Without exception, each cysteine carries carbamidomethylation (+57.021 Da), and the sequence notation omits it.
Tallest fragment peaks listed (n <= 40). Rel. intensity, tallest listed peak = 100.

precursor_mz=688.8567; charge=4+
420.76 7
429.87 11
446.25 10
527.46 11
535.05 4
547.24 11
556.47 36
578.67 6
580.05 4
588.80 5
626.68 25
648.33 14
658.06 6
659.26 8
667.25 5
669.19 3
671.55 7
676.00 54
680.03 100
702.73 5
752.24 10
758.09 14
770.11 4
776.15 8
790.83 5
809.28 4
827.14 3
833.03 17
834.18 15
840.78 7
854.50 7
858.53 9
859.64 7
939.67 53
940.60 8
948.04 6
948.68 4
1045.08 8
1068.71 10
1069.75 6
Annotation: y4 (446.25) | y5 +T (547.24) | y6 +T (648.33) | y8 +PL (858.53) | y8²⁺ (429.87) | y10 +PL (1068.71) | y23³⁺ (833.03) | b17²⁺ (948.04) | y10+i (1069.75)
Best hit: QQAVADRYSIAEQHSPLPLTTGVDR (confidence 0.99)
Monoisotopic mass: 2751.3940 Da; Mass error: +1.3 ppm; Intensity explained: 17%; Backbone bonds with an ion: 6 of 24; Protein: Uncharacterized protein (30M24.380, Q586P5); Position in protein: 208-232; Species: Trypanosoma brucei; Precursor neutral mass: 2751.398 Da; Residues whose order the peaks leave open: A3-S15, P16-L17, P18-L19, G22-R25

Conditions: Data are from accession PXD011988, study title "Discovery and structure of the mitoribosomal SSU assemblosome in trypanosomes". The specimen is from Trypanosoma brucei brucei TREU927. Proteins were proteolysed with trypsin. Data acquired on LTQ Orbitrap Elite. The fragment scans are low resolution (about ±0.5 m/z).